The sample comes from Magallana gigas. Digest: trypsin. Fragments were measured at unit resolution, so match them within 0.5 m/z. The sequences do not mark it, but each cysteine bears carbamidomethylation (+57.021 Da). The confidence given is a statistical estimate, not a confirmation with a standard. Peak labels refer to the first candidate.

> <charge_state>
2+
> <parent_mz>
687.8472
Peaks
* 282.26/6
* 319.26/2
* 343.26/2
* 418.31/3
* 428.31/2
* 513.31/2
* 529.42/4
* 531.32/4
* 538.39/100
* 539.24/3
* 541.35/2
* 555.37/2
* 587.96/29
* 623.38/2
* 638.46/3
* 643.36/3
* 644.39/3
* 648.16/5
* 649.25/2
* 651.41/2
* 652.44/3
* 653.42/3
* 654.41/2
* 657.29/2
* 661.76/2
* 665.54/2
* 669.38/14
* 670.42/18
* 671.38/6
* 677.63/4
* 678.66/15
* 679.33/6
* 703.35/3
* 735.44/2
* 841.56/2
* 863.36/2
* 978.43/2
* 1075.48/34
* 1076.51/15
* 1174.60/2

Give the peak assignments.
648.16 [y6] | 735.44 [y7] | 863.36 [y8] | 1075.48 [y10] | 538.39 [y10^2] | 587.96 [y11^2] | 638.46 [y12^2] | 282.26 [b3-H2O] | 623.38 [b6-NH3] | 678.66 [precursor-H2O^2] | 649.25 [y6 13C] | 1076.51 [y10 13C]

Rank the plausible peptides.
VTVPDQSQQASSK
ID confidence: 0.99
Not ruled out: none

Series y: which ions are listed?
y6, y7, y8, y10, y11 and y12.

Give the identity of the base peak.
At m/z 538.39 the ion is y10^2, which denotes the last 10 residues (PDQSQQASSK), charge 2+.

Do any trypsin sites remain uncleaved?
No missed cleavages.